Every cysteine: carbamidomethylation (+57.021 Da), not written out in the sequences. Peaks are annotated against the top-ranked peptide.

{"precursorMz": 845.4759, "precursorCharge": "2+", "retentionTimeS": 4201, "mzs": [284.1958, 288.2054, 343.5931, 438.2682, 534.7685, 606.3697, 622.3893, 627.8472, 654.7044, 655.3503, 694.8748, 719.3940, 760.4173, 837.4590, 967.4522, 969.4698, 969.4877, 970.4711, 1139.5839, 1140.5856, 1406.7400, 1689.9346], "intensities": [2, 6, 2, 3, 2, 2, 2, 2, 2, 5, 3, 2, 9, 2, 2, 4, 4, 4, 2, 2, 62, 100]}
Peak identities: 288.2054 y2 +LR; 969.4698 y9; 534.7685 y10++ +V; 1139.5839 y11 +A; 655.3503 y13++ +GL; 1406.7400 y14 +P; 760.4173 y15++ +I; 284.1958 b3 +VAI; 438.2682 b5 +PG; 622.3893 b7 +LA; 694.8748 y14-H2O++; 1689.9346 precursor; 970.4711 y9 13C; 1140.5856 y11 13C
Proposed peptide: VAIPGLAVSGHGDIDLR
Est. probability: 99%
Molecular formula: C74H124N22O23
Share of listed intensity explained: 92%
Bond coverage: 8 of 16
Measured neutral mass: 1688.937 Da
Order taken from the database: V1-A2, S9-D15, L16-R17

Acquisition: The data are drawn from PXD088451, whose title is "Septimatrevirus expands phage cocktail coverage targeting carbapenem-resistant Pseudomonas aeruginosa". Peptides were produced with trypsin as the protease. The experiment used timsTOF HT as its mass spectrometer.